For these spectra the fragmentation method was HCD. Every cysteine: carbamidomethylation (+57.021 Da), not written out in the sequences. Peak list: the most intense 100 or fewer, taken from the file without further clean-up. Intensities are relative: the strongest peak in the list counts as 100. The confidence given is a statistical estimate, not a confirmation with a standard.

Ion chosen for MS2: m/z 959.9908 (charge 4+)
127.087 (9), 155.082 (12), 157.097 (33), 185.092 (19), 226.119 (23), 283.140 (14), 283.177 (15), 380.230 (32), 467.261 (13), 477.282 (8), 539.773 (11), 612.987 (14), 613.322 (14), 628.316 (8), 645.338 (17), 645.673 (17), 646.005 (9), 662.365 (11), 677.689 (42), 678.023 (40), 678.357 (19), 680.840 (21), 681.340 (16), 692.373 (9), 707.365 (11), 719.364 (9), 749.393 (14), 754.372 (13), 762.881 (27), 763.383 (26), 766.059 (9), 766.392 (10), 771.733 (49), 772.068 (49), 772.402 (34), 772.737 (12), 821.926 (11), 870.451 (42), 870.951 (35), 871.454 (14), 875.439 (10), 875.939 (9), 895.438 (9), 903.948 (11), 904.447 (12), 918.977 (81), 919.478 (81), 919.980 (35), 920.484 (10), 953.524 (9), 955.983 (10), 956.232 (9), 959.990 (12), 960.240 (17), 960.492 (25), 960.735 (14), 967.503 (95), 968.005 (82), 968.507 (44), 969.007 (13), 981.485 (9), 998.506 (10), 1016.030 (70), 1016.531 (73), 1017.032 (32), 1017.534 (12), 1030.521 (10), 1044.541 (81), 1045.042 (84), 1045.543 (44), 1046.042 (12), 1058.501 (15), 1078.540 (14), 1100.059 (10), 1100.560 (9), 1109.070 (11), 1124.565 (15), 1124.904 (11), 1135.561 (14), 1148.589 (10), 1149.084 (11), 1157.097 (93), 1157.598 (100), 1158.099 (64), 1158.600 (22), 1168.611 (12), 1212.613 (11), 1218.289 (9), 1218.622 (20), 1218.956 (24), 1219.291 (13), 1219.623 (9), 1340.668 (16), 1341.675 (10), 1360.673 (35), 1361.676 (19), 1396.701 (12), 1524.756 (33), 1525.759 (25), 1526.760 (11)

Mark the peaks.
mz,ion
628.316,y6
981.485,y9
1078.540,y10
539.773,y10²⁺
1135.561,y11
1360.673,y13
680.840,y13²⁺
821.926,y16²⁺
870.451,y17²⁺
918.977,y18²⁺
612.987,y18³⁺
967.503,y19²⁺
645.338,y19³⁺
1016.030,y20²⁺
677.689,y20³⁺
1044.541,y21²⁺
1157.097,y23²⁺
771.733,y23³⁺
1218.289,y37³⁺
185.092,b2
467.261,b5
692.373,b7
749.393,b8
1168.611,b12
1396.701,b15
1524.756,b16
762.881,b16²⁺
875.439,b18²⁺
903.948,b19²⁺
226.119,y2-H2O
1100.059,y22-NH3²⁺
1148.589,y23-NH3²⁺
1212.613,y24-NH3²⁺
754.372,b16-NH3²⁺
895.438,b19-NH3²⁺
157.097,a2
959.990,prec⁴⁺
127.087,int(PG-CO)
155.082,int(PG)
283.140,int(PQG)
283.177,int(PGK)
380.230,int(PPGK)
477.282,int(PPGKP)
613.322,y18³⁺ 13C
645.673,y19³⁺ 13C
646.005,y19³⁺ 13C2
678.023,y20³⁺ 13C
678.357,y20³⁺ 13C2
681.340,y13²⁺ 13C
763.383,b16²⁺ 13C
772.068,y23³⁺ 13C
772.402,y23³⁺ 13C2
772.737,y23³⁺ 13C3
870.951,y17²⁺ 13C
871.454,y17²⁺ 13C2
875.939,b18²⁺ 13C
904.447,b19²⁺ 13C
919.478,y18²⁺ 13C
919.980,y18²⁺ 13C2
920.484,y18²⁺ 13C3
960.240,prec⁴⁺ 13C
960.492,prec⁴⁺ 13C2
960.735,prec⁴⁺ 13C3
968.005,y19²⁺ 13C
968.507,y19²⁺ 13C2
969.007,y19²⁺ 13C3
1016.531,y20²⁺ 13C
1017.032,y20²⁺ 13C2
1017.534,y20²⁺ 13C3
1045.042,y21²⁺ 13C
1045.543,y21²⁺ 13C2
1046.042,y21²⁺ 13C3
1100.560,y22-NH3²⁺ 13C
1149.084,y23-NH3²⁺ 13C
1157.598,y23²⁺ 13C
1158.099,y23²⁺ 13C2
1158.600,y23²⁺ 13C3
1218.622,y37³⁺ 13C
1218.956,y37³⁺ 13C2
1219.291,y37³⁺ 13C3
1361.676,y13 13C
1525.759,b16 13C
1526.760,b16 13C2

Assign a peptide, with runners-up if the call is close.
SPPGKPQGPPPQGGNQPQGPPPPPGKPQGPPQQGGNRPQ
Confidence: very strong

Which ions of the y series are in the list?
y6, y9, y10, y11, y13, y16, y17, y18, y19, y20, y21, y23 and y37.